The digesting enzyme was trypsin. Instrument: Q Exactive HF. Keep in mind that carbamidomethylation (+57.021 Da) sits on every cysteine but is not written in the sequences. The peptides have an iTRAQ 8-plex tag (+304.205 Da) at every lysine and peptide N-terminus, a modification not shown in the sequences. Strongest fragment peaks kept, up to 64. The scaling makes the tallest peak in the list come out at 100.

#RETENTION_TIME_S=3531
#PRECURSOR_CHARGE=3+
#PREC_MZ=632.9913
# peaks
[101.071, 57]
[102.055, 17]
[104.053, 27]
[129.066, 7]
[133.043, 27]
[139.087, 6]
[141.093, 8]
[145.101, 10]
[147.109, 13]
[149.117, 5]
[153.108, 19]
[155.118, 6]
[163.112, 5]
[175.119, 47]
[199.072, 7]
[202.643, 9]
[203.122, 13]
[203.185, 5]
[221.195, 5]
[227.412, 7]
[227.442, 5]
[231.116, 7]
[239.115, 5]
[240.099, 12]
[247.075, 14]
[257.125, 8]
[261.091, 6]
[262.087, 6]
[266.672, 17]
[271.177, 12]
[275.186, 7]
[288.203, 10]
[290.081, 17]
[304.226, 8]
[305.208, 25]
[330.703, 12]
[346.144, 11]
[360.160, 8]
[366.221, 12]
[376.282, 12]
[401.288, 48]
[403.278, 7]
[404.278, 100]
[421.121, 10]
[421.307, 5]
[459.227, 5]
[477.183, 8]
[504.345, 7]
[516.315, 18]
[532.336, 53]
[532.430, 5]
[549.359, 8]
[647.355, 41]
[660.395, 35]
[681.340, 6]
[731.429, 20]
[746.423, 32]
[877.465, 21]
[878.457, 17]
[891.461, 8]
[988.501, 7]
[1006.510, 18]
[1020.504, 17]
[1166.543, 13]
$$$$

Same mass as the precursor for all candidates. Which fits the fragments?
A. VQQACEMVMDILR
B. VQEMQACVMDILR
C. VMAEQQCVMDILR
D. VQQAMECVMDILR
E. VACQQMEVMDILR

A.

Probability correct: 99%
Matched peaks: 404.278 [b1], 101.071 [immonium Q], 532.336 [b2], 401.288 [y3], 175.119 [y1], 647.355 [y5], 660.395 [b3], 746.423 [y6], 133.043 [immonium C(cam)], 104.053 [immonium M], 877.465 [y7], 731.429 [b4], 516.315 [y4], 1006.510 [y8], 290.081 [int. CE], 1020.504 [b6], 102.055 [immonium E], 247.075 [int. MD], 1166.543 [y9], 203.122 [int. MV-CO], 271.177 [y2-NH3], 376.282 [a1], 346.144 [int. VMD], 421.121 [int. CEM], 288.203 [y2], 360.160 [int. EMV], 257.125 [int. QQ], 477.183 [int. MVMD], 891.461 [b5], 231.116 [int. MV], 504.345 [a2], 988.501 [y8-H2O], 261.091 [int. EM], 262.087 [int. CE-CO], 459.227 [int. VMDI]